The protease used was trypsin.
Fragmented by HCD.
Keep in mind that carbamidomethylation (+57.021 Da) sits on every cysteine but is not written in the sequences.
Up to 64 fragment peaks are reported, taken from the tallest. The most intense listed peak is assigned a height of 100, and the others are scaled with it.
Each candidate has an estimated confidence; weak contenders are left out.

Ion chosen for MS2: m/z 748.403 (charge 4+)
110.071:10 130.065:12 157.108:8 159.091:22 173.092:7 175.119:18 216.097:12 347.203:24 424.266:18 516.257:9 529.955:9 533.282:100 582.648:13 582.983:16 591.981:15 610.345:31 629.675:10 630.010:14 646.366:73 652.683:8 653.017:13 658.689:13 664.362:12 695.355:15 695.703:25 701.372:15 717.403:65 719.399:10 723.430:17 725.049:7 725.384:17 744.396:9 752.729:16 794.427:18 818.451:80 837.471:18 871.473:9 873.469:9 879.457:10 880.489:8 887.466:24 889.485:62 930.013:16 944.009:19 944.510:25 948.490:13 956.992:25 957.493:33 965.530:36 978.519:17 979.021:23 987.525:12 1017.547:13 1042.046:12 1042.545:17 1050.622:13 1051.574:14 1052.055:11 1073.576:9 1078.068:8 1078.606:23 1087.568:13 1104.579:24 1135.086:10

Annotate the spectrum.
immonium H: 110.071
y1-H2O: 157.108
immonium W: 159.091
int AT: 173.092
y1: 175.119
int SQ: 216.097
y3: 347.203
b4: 424.266
y4-NH3: 516.257
b14³⁺: 529.955
y4: 533.282
b15³⁺: 591.981
b5: 610.345
b16³⁺: 629.675
b16³⁺ iso1: 630.010
y5: 646.366
b17³⁺: 658.689
b18³⁺: 701.372
y6: 717.403
b6: 723.430
b19³⁺: 725.049
b19³⁺ iso1: 725.384
b14²⁺: 794.427
y7: 818.451
b7: 837.471
y8-H2O: 871.473
y15-H2O²⁺: 879.457
b15²⁺: 887.466
y8: 889.485
b16²⁺: 944.009
b16²⁺ iso1: 944.510
y16²⁺: 956.992
y16²⁺ iso1: 957.493
b9: 965.530
b17-H2O²⁺: 978.519
b17-H2O²⁺ iso1: 979.021
b17²⁺: 987.525
y9: 1017.547
y18²⁺: 1042.046
b18-H2O²⁺: 1042.545
a10: 1050.622
b19-H2O²⁺: 1078.068
b10: 1078.606
y10: 1104.579

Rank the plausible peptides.
#1 RPAVWLNAGIHSREWISQATAIWTAR 99%

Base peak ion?
The ion y4 gives the peak at m/z 533.282; it corresponds to the last 4 residues (WTAR), charge 1+.

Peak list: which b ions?
b4, b5, b6, b7, b9, b10, b14, b15, b16, b17, b18 and b19.

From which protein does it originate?
Carboxypeptidase A4 (CPA4, Q9UI42), residues 171 to 196.

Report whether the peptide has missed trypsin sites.
1 missed, following R13.